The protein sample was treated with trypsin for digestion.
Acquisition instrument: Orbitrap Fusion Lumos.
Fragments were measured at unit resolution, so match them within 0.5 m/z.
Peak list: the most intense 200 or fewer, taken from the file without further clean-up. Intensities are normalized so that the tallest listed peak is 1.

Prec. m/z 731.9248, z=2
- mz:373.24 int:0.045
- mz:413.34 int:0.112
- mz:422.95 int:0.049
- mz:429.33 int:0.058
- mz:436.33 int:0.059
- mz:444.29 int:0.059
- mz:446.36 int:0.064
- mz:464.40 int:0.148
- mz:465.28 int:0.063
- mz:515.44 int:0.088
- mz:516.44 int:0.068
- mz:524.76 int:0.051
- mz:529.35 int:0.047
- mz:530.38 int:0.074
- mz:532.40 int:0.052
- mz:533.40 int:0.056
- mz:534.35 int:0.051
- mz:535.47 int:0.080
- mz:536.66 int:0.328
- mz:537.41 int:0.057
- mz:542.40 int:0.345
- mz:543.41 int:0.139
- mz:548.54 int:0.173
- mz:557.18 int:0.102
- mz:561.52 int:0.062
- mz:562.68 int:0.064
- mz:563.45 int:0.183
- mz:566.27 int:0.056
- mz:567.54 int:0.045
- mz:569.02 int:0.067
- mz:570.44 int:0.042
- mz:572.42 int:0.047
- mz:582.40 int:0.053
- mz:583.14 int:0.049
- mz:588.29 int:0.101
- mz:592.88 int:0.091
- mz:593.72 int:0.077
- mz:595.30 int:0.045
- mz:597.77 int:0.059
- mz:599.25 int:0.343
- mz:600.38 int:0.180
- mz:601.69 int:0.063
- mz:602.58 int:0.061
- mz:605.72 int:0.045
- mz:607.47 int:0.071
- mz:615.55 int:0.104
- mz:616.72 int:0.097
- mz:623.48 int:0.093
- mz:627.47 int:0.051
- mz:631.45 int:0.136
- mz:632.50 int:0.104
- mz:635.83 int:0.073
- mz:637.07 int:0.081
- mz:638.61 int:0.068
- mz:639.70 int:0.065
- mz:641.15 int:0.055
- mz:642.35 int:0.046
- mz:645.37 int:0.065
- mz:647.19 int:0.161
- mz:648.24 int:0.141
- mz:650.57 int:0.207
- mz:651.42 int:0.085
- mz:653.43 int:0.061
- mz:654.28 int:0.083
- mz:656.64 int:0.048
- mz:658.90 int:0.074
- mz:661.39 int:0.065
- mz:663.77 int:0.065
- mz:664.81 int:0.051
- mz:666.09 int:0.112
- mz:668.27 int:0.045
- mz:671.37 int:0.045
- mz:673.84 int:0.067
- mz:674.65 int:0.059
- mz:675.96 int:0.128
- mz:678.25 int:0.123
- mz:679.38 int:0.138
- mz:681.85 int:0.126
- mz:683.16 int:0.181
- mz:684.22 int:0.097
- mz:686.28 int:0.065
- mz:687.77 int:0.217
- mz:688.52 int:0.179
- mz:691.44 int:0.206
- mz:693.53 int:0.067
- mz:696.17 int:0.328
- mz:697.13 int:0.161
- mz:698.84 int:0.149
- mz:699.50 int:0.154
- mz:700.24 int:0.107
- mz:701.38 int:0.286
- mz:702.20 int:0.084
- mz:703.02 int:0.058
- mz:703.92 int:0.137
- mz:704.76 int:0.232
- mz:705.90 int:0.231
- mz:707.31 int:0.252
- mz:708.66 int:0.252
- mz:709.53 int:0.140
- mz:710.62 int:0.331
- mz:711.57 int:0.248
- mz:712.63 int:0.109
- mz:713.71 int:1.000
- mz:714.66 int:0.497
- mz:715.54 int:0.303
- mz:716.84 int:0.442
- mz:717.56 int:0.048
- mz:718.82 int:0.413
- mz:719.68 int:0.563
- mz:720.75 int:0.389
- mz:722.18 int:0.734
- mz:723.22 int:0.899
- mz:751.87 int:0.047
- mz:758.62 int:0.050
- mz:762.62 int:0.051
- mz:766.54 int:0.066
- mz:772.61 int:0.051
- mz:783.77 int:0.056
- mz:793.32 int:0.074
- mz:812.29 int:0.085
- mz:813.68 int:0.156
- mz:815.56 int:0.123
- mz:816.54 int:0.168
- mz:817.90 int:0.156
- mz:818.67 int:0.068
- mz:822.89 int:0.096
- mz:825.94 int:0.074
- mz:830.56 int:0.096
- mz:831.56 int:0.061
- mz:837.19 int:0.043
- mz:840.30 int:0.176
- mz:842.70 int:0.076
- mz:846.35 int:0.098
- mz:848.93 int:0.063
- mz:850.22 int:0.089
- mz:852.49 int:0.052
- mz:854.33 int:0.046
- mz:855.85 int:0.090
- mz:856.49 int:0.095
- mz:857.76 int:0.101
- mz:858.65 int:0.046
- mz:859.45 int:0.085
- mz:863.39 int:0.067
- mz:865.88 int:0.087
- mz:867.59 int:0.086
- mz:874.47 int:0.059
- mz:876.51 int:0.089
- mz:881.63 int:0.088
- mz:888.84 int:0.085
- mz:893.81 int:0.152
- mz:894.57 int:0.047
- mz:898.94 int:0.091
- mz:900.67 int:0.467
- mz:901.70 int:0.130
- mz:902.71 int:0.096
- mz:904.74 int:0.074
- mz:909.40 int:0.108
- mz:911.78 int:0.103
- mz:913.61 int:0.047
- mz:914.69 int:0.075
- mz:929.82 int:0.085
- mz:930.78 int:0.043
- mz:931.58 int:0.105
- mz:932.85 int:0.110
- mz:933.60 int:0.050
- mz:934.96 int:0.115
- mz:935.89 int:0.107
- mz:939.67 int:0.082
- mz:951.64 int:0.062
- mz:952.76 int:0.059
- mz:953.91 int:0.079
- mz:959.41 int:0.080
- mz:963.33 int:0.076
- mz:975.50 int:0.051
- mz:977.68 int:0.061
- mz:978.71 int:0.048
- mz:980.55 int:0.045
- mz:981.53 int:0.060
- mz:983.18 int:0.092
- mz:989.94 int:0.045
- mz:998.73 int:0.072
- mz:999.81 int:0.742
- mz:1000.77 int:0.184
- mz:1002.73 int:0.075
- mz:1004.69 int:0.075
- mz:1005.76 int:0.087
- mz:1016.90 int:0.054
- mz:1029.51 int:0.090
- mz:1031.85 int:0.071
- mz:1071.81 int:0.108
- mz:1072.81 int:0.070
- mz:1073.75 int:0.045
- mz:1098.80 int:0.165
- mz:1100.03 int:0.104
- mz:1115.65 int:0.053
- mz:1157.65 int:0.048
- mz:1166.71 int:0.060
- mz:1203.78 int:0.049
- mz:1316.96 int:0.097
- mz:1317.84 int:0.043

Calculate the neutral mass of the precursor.
Multiplying (m/z − 1.00728) by 2 gives a neutral mass of 1461.835 Da.

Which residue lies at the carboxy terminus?
K, lysine.

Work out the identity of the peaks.
y7 (716.84); y8 +P (813.68); y9 +S (900.67); y10 +V (999.81); y11 +V (1098.80); b5 (464.40); b6 +V (563.45); b7 +S (650.57); b13 (1203.78); b14 +I (1316.96); b5-H2O (446.36); b10-H2O (914.69); a6 (535.47); p-H2O(2+) (723.22); b5 iso1 (465.28); b7 iso1 (651.42); y9 iso1 (901.70); y10 iso1 (1000.77); b14 iso1 (1317.84)

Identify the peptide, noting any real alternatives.
1) GIGHVVSPANSLAIK (confidence 0.95)

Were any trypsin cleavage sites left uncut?
No, none.

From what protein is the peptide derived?
Dolichyl-diphosphooligosaccharide--protein glycosyltransferase 48 kDa subunit (SELMODRAFT_114688, D8SE02), residues 185 to 199; the same sequence is also encoded elsewhere (other genes: 1).